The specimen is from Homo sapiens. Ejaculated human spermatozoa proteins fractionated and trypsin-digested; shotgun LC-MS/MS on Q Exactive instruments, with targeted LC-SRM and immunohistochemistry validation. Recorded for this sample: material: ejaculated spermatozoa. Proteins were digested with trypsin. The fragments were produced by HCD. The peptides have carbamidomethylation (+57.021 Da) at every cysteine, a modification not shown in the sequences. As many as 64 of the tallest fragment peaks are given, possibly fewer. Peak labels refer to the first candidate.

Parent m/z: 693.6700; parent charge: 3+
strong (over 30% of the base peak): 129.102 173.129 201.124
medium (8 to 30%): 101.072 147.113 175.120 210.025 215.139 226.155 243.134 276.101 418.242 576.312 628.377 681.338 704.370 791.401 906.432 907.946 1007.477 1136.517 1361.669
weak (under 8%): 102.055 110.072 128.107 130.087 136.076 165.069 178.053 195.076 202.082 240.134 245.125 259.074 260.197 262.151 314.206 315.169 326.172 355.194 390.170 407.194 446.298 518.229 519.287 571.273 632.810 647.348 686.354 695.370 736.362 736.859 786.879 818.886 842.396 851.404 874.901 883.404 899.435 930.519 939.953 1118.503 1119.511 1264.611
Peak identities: y1 +R 175.120; y2 +S 262.151; y4 +GV 418.242; y5 +T 519.287; y6 +G 576.312; y7 +A 647.348; y8 +G 704.370; y9 +S 791.401; y10 +D 906.432; y11 +T 1007.477; y12 +E 1136.517; y13 +K 1264.611; y13^2 632.810; y14 +P 1361.669; y14^2 681.338; y16^2 +M(+15.99)Q 818.886; y17^2 +E 883.404; y18^2 +L 939.953; b2 +TV 201.124; b3 +L 314.206; y2-NH3 245.125; y7-H2O^2 315.169; y8-H2O 686.354; y12-H2O 1118.503; y15-H2O^2 736.362; y15-NH3^2 736.859; y17-CH4SO^2 851.404; y17-NH3^2 874.901; y18-CH4SO^2 907.946; a2 173.129; internal-LE-CO 215.139; internal-PK 226.155; internal-LE 243.134; internal-M(+15.99)Q 276.101; internal-LEM(+15.99) 390.170; internal-LEM(+15.99)Q 518.229; internal-PKETD 571.273; immonium Q 101.072; immonium E 102.055
Proposed peptides: {"TVLEM(+15.99)QPKETDSGAGTGVSR": "very strong, 99%"}
Mods: oxidation on M5; Elemental formula: C84H143N25O34S; Precursor mass error: -3.3 ppm; Share of listed intensity explained: 73%; Protein's organism: Homo sapiens; Neutral mass: 2077.988 Da; Order not fixed by the main ion series: T1-V2, M5-Q6, G17-V18